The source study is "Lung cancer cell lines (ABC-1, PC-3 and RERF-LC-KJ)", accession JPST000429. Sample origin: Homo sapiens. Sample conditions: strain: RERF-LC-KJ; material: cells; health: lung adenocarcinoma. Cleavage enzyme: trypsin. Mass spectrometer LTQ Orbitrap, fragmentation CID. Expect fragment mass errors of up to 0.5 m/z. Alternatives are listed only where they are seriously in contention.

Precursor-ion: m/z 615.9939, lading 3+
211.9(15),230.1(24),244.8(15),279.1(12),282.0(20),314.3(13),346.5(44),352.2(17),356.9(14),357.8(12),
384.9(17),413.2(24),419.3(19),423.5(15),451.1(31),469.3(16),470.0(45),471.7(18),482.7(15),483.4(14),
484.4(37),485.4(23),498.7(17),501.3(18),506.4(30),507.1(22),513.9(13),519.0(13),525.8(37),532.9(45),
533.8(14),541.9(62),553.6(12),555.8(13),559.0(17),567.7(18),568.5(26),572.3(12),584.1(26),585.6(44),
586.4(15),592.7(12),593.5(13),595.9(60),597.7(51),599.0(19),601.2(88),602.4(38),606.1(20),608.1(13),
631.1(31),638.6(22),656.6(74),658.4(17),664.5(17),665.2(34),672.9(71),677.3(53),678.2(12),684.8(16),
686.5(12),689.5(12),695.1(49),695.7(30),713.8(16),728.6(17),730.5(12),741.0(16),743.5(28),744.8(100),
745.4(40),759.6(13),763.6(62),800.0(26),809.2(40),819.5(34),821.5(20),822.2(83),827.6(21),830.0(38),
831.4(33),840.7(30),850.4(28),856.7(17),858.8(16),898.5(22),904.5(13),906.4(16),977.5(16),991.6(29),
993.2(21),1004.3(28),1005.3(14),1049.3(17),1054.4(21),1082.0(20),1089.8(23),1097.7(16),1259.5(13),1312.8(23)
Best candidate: TQLEQLYQWAQVKPN
ID confidence: about even
Neutral mass: 1844.960 Da
Fragment assignments:
* 230.1 = y2 or b2
* 585.6 = y5
* 586.4 = y5 M+1
* 595.9 = b9^2
* 631.1 = b10^2
* 656.6 = y6
* 686.5 = b11-18^2
* 695.7 = b11^2
* 744.8 = b12^2
* 800.0 = b13-18^2 or y13-18^2
* 809.2 = y13^2 or b13^2